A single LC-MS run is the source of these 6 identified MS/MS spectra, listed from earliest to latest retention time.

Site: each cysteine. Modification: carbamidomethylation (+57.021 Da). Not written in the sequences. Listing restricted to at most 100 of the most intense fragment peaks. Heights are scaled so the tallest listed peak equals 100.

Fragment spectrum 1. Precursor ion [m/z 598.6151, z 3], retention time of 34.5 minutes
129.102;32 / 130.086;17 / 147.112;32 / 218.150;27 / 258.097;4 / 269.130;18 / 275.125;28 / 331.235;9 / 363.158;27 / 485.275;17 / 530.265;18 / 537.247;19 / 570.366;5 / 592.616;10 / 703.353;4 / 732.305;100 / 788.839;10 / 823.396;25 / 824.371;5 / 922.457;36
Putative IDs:
1) RGHADMGATGHEQDIAK	0.90
Modifications: none; Bond coverage: 6 of 16; Observed mass: 1792.823 Da
Peak labels: 129.10 [y1-H2O+], 130.09 [y1-NH3+], 147.11 [y1+], 218.15 [y2+], 269.13 [b5++], 331.24 [y3+], 363.16 [b7++], 537.25 [b5+], 592.62 [precursor-H2O+++], 703.35 [y6+], 732.31 [b14++], 788.84 [b15++], 823.40 [y7-NH3+], 824.37 [b16++]

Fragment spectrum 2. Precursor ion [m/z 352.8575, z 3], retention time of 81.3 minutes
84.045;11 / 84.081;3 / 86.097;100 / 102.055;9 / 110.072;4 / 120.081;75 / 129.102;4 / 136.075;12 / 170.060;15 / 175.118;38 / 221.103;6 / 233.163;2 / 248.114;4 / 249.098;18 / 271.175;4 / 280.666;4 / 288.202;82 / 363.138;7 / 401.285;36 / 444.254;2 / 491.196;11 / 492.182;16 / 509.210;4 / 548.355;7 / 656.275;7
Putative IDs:
1) QHGGEFILR	0.99
Modifications: none; Bond coverage: 4 of 8; Observed mass: 1055.551 Da
Peak labels: 84.05 [imm E-H2O], 86.10 [imm L/I], 102.06 [imm E], 110.07 [imm H], 120.08 [imm F], 175.12 [y1+], 248.11 [b2-H2O+], 249.10 [b2-NH3+], 271.18 [y2-NH3+], 288.20 [y2+], 363.14 [b4-NH3+], 401.29 [y3+], 491.20 [b5-H2O+], 492.18 [b5-NH3+], 509.21 [b5+], 548.36 [y4+], 656.28 [b6+]

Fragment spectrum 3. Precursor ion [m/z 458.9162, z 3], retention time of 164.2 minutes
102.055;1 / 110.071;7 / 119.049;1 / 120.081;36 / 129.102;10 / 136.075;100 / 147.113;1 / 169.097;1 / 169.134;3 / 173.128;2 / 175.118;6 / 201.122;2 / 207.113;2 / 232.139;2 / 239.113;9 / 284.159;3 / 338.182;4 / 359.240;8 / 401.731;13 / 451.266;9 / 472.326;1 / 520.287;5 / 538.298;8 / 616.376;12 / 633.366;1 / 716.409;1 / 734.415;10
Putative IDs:
1) VSPAGEAFGSLIAR	0.90
Modifications: none; Bond coverage: 5 of 13; Observed mass: 1373.727 Da
Peak labels: 102.06 [imm E], 120.08 [imm F], 169.10 [b2-H2O+], 175.12 [y1+], 284.16 [b3+], 359.24 [y3+], 472.33 [y4+], 616.38 [y6+]

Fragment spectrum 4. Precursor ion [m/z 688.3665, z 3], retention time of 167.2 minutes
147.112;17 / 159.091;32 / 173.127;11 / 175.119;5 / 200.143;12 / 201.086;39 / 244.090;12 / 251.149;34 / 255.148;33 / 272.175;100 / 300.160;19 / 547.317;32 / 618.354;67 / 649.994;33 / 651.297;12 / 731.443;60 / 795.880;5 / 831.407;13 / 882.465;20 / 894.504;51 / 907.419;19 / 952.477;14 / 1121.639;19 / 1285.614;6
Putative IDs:
1) WIDQAQSLNLYIAGASGKK	0.90
Modifications: none; Bond coverage: 7 of 18; Observed mass: 2062.078 Da
Peak labels: 147.11 [y1+], 159.09 [imm W], 244.09 [int(DQ)], 272.18 [a2+], 547.32 [y6+], 618.35 [y7+], 731.44 [y8+], 882.47 [y17++], 894.50 [y9+], 1121.64 [y11+]

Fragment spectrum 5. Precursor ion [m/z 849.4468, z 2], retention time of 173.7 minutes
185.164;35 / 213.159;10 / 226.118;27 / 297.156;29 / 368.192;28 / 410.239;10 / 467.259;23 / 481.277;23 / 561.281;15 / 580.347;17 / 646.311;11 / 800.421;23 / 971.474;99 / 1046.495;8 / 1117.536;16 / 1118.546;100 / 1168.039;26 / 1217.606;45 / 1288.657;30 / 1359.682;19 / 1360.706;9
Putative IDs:
1) LPQAAVFPLDADDVAR	0.90
Modifications: none; Bond coverage: 6 of 15; Observed mass: 1696.879 Da
Peak labels: 226.12 [int(PQ)], 297.16 [int(PQA)], 368.19 [int(PQAA)], 410.24 [b4+], 467.26 [int(PQAAV)], 481.28 [b5+], 580.35 [b6+], 646.31 [y6+], 971.47 [y9+], 1118.55 [y10+], 1217.61 [y11+], 1288.66 [y12+], 1359.68 [y13+]

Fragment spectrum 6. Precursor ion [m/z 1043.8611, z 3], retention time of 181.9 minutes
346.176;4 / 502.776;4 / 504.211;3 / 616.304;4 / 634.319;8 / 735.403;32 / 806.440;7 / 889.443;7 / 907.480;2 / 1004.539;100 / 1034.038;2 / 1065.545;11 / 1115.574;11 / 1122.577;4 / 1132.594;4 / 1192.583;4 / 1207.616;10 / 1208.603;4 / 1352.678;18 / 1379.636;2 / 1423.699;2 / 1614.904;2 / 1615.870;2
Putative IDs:
1) LSYAQAIAAKPQYDWAGYQPTAPSFTGVK	0.90
Modifications: none; Bond coverage: 8 of 28; Observed mass: 3128.561 Da
Peak labels: 346.18 [b3-H2O+], 502.78 [y10++], 504.21 [int(PQYD)], 616.30 [b6-H2O+], 634.32 [b6+], 735.40 [y7+], 806.44 [y8+], 889.44 [b16++], 907.48 [y9+], 1004.54 [y10+], 1115.57 [y11-NH3+], 1132.59 [y11+], 1352.68 [y13+], 1423.70 [y14+]

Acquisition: Sample species: Pseudomonas putida KT2440. Sample conditions: strain: PaW85 (KT2440 isogenic); material: whole cells; genotype: rluA deletion; medium: M9 glucose + casamino acids; time: mid-log phase. Protease: trypsin. MS instrument: LTQ Orbitrap XL.